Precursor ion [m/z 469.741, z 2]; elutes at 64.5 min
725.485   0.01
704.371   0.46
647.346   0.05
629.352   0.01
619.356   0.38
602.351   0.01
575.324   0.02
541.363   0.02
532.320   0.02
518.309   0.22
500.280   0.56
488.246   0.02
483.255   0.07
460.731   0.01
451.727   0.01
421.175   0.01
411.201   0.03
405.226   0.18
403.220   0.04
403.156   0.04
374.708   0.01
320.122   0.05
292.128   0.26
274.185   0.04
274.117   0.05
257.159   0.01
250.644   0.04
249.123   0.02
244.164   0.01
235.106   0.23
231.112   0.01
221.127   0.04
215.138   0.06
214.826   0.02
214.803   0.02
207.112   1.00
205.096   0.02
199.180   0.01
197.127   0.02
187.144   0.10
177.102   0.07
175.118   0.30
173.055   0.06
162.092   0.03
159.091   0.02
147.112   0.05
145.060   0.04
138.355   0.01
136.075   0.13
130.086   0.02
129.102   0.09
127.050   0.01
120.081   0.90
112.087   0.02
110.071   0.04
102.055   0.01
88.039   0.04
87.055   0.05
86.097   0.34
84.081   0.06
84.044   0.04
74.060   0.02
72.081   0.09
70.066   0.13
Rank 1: DGFTIMVR - 0.95
Mods: none | Theoretical neutral mass: 937.4691 Da | Explained intensity: 50% | From protein: GH18 domain-containing protein (100115837, A0A7M7G1W5) | Residues: 198-205 | Organism: Nasonia vitripennis | Neutral mass: 937.467 Da
Fragment matches: 175.118 is y1 | 274.185 is y2 | 405.226 is y3 | 518.309 is y4 | 619.356 is y5 | 173.055 is b2 | 320.122 is b3 | 257.159 is y2-NH3 | 374.708 is y6-H2O++ | 403.220 is y7-H2O++ | 403.156 is b4-H2O | 88.039 is a1 | 145.060 is a2 | 292.128 is a3 | 460.731 is prec-H2O++ | 177.102 is internal GF-CO | 187.144 is internal TI-CO | 197.127 is internal TI-H2O | 205.096 is internal GF | 215.138 is internal TI | 221.127 is internal FT-CO | 231.112 is internal FT-H2O | 249.123 is internal FT | 72.081 is Imm-V | 74.060 is Imm-T | 86.097 is Imm-L/I | 112.087 is Imm-R-NH3 | 120.081 is Imm-F

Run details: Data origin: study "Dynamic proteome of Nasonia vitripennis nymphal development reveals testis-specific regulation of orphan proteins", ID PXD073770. Sample origin: Nasonia vitripennis. The digesting enzyme was trypsin. Mass spectrometer: Q Exactive HF.